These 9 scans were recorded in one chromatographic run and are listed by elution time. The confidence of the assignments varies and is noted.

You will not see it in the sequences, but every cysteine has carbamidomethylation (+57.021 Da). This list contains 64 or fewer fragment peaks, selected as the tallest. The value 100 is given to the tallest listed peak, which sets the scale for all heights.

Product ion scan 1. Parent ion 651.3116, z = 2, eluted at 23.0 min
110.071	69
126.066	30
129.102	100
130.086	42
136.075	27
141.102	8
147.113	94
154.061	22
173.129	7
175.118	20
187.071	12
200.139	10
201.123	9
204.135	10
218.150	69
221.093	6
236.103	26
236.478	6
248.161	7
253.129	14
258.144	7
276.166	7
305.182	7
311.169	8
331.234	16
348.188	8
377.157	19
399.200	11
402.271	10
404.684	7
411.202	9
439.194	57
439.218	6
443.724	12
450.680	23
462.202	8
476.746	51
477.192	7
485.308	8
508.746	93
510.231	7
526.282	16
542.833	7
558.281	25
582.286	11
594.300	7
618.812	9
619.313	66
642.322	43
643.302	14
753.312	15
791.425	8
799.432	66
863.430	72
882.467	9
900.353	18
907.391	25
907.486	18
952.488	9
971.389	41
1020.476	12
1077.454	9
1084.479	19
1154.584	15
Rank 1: ADVH[Oxidation]ANEM[Oxidation]ALAK, high, 90%
Elemental formula: C53H88N16O20S
Calculated mass: 1300.6082 Da
Precursor mass error: +0.4 ppm
Bonds covered: 9 of 11
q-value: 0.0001
Precursor neutral mass: 1300.609 Da
Stretches of unproven order: A1-D2, N6-E7
Assignments: y1 = 147.113, y2 = 218.150, y3 = 331.234, y4 = 402.271, y8 = 863.430, y9++ = 508.746, y10++ = 558.281, b2 = 187.071, b4 = 439.194, b5 = 510.231, b7 = 753.312, b8 = 900.353, b8++ = 450.680, b9 = 971.389, b10 = 1084.479, y1-H2O = 129.102, y1-NH3 = 130.086, y2-H2O = 200.139, y2-NH3 = 201.123, y5-CH4SO = 485.308, y8-CH4SO = 799.432, y9-CH4SO = 952.488, y9-CH4SO++ = 476.746, y10-CH4SO++ = 526.282, b9-CH4SO = 907.391, b9-H2O++ = 477.192, b10-CH4SO = 1020.476, a3 = 258.144, a4 = 411.202, parent-CH4SO++ = 619.313, VH[Oxidation] internal = 253.129, imm H = 110.071

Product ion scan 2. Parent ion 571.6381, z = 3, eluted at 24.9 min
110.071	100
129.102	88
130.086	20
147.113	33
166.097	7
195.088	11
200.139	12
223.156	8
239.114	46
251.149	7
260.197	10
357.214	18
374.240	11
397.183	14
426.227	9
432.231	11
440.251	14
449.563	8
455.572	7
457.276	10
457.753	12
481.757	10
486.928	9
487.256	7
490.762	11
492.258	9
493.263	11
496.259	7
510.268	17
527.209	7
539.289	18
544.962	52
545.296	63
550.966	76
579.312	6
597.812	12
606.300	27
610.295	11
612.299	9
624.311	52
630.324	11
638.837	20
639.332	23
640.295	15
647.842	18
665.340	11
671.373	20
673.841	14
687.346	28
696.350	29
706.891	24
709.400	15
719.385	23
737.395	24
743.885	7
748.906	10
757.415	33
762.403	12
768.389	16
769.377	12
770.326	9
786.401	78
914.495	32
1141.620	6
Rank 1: unassigned
Precursor neutral mass: 1711.892 Da

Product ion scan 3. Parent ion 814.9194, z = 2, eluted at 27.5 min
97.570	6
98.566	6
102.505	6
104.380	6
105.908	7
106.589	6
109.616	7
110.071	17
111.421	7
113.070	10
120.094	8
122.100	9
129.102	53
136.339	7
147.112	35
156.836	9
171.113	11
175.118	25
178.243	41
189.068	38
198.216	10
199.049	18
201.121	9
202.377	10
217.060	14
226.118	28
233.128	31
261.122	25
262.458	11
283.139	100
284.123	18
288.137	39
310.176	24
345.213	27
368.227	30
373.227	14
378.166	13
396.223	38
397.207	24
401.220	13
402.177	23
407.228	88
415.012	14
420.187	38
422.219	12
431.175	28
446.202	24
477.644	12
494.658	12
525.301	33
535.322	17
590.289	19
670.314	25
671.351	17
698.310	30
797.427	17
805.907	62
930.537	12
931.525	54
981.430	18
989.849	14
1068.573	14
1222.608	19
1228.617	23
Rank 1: GMVLCHPGQ[Deamidated]IKPYK, high, 95%
Elemental formula: C73H117N19O19S2
Calculated mass: 1627.8215 Da
Precursor mass error: +1.7 ppm
Bonds covered: 10 of 13
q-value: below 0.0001
Precursor neutral mass: 1627.824 Da
Stretches of unproven order: G1-M2, P7-Q9
Assignments: y1 = 147.112, y2 = 310.176, y3 = 407.228, y4 = 535.322, y8 = 931.525, y9 = 1068.573, y10 = 1228.617, y11++ = 671.351, b2 = 189.068, b3 = 288.137, b4 = 401.220, b6 = 698.310, b9 = 981.430, b11 = 1222.608, y1-H2O = 129.102, a4 = 373.227, a6 = 670.314, parent-H2O++ = 805.907, PGQ[Deamidated] internal = 284.123, PGQ[Deamidated]I internal = 397.207, PGQ[Deamidated]IK internal = 525.301, imm H = 110.071

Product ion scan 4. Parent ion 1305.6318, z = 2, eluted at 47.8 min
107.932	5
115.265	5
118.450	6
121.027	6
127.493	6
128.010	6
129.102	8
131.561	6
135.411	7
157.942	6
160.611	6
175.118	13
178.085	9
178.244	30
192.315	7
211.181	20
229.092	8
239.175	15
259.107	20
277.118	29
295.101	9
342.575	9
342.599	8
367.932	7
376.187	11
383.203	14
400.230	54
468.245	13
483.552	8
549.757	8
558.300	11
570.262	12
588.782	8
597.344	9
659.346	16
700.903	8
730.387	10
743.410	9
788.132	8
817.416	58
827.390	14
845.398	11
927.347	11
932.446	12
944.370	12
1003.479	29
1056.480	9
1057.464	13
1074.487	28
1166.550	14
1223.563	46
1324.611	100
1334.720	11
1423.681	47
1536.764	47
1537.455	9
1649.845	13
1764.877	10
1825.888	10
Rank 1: [Acetyl]-YAVENNNNLLVTGYADSATGTPQR, low, 40%
Precursor neutral mass: 2609.249 Da
Assignments: y1 = 175.118, y3 = 400.230, y5 = 558.300, y6 = 659.346, y7 = 730.387, y8 = 817.416, y9 = 932.446, y10 = 1003.479, y11 = 1166.550, y12 = 1223.563, y13 = 1324.611, y14 = 1423.681, y15 = 1536.764, y16 = 1649.845, b2 = 277.118, b3 = 376.187, b9 = 1074.487, y3-NH3 = 383.203, b2-H2O = 259.107, b8-NH3 = 944.370, b9-H2O = 1056.480, b9-NH3 = 1057.464, a1 = 178.085, NN internal = 229.092

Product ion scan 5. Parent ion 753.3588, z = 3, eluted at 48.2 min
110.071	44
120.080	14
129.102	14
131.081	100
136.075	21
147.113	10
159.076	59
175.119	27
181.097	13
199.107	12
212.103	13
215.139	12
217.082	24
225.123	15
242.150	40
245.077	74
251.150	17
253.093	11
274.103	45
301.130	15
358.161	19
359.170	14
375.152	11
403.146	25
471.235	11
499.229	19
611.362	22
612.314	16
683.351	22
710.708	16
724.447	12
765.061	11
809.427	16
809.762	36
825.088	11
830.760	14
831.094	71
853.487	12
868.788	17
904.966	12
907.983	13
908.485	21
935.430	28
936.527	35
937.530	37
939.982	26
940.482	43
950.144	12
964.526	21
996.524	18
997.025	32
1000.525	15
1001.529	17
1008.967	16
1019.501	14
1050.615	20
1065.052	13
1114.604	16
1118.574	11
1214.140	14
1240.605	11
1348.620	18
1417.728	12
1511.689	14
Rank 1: IQFPNFYDDVEEVSKEE[Methyl]R, very low, 10% or IQFPNFYDDVE[Methyl]EVSKEER, very low, 10% or IQFPNFYDDVEE[Methyl]VSKEER, very low, 10% or IQFPNFYDDVEEVSKE[Methyl]ER, very low, 10%
Precursor neutral mass: 2257.055 Da
Assignments for the leading candidate: y1 = 175.119, y8 = 1019.501, y9 = 1118.574, y11 = 1348.620, y12 = 1511.689, y15++ = 935.430, y16++ = 1008.967, b2 = 242.150, b2-NH3 = 225.123, imm F = 120.080, imm Y = 136.075

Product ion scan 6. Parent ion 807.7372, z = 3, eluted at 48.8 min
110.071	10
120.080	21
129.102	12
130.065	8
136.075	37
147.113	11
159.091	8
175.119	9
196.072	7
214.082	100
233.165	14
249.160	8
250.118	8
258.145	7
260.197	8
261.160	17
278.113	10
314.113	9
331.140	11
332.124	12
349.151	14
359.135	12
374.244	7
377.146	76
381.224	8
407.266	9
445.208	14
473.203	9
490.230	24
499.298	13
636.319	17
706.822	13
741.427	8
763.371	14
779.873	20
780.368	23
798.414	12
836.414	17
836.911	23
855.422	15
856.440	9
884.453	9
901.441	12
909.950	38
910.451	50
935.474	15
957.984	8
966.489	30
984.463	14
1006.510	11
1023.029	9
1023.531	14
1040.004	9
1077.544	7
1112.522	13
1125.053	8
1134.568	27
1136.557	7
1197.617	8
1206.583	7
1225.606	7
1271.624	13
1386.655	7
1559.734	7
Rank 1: [Acetyl]-GNYLLFLTADHGAAHNYNFLK, moderate, 75%
Precursor neutral mass: 2420.190 Da
Assignments: y1 = 147.113, y2 = 260.197, y3 = 407.266, y4++ = 261.160, y6 = 798.414, y7 = 935.474, y8 = 1006.510, y9 = 1077.544, y10 = 1134.568, y11 = 1271.624, y11++ = 636.319, y12 = 1386.655, y14++ = 779.873, y15++ = 836.414, y16++ = 909.950, y17++ = 966.489, y18++ = 1023.029, b2 = 214.082, b3 = 377.146, b4 = 490.230, y1-H2O = 129.102, y16-NH3++ = 901.441, y17-NH3++ = 957.984, b2-H2O = 196.072, b3-H2O = 359.135, b4-NH3 = 473.203, a3 = 349.151, NY-CO internal = 250.118, NY internal = 278.113, LLF internal = 374.244, imm H = 110.071, imm F = 120.080, imm Y = 136.075, y14++ iso1 = 780.368, y15++ iso1 = 836.911, y16++ iso1 = 910.451, y18++ iso1 = 1023.531

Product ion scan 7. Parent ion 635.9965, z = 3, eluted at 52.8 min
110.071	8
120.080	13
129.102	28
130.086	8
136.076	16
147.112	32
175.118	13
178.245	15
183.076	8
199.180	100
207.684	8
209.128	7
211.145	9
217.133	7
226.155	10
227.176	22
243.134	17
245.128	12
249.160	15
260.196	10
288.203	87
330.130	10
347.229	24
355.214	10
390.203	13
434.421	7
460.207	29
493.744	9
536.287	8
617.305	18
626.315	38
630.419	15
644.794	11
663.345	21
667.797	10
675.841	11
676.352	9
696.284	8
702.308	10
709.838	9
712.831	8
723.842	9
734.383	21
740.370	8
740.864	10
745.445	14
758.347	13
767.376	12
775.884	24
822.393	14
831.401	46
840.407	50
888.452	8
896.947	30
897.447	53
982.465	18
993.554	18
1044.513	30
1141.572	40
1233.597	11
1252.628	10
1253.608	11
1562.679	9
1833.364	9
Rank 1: LLEAEVPEIEDGLISIK plus a calcium ion in place of two protons (+37.947 Da), site not determined, high, 90%
Precursor neutral mass: 1904.968 Da
Assignments: y1 = 147.112, y2 = 260.196, y3 = 347.229, y6 = 630.419, y7 = 745.445, y11++ = 626.315, y12++ = 675.841, y13++ = 740.370, y14++ = 775.884, y15++ = 840.407, y16++ = 896.947, b2 = 227.176, y1-H2O = 129.102, y1-NH3 = 130.086, y11-H2O = 1233.597, y11-H2O++ = 617.305, y14-NH3++ = 767.376, y15-H2O++ = 831.401, a2 = 199.180, LE internal = 243.134, EAE internal = 330.130, y16++ iso1 = 897.447

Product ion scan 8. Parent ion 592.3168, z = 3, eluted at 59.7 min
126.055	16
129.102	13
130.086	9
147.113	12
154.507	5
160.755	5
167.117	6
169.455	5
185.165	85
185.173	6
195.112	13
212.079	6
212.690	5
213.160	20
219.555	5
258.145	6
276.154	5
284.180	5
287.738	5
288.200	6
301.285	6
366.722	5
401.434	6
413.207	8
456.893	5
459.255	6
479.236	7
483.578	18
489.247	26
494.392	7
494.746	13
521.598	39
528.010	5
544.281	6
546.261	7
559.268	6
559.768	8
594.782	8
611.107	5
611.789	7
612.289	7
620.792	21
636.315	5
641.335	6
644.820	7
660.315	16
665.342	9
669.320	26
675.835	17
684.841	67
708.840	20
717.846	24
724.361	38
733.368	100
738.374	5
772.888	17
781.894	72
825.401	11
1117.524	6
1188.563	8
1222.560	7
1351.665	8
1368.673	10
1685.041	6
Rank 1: LVPPPLAFDVLEAVEK with a potassium ion in place of a proton (+37.956 Da); the site is not settled, low, 40%
Precursor neutral mass: 1773.929 Da
Assignments: y1 = 147.113, y2 = 276.154, y7 = 825.401, y7++ = 413.207, y11++ = 636.315, y12 = 1368.673, y12++ = 684.841, y13++ = 733.368, y13+++ = 489.247, y14++ = 781.894, y14+++ = 521.598, b2 = 213.160, y1-H2O = 129.102, y1-NH3 = 130.086, y2-H2O = 258.145, y12-H2O++ = 675.835, y13-H2O++ = 724.361, y14-H2O++ = 772.888, a2 = 185.165, PP-CO internal = 167.117, PP internal = 195.112

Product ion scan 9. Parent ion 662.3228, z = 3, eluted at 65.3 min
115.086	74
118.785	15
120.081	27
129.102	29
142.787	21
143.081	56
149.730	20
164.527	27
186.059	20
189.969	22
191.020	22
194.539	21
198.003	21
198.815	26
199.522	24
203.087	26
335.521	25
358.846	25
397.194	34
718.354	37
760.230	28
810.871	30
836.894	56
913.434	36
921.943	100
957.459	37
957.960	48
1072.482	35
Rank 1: not identified
Precursor neutral mass: 1983.947 Da

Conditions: The sample analysed here came from Prevotella intermedia ATCC 25611 = DSM 20706. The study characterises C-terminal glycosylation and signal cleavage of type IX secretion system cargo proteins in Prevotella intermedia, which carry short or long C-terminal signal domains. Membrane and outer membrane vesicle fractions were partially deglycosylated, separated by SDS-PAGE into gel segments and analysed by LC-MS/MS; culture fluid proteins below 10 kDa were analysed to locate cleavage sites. Sample conditions: strain: ATCC 25611; medium: brain-heart infusion and tryptic soy broth with hemin, vitamin K and cysteine; time: 24 h growth. Digestion was done with trypsin. MS used: Orbitrap Fusion Lumos.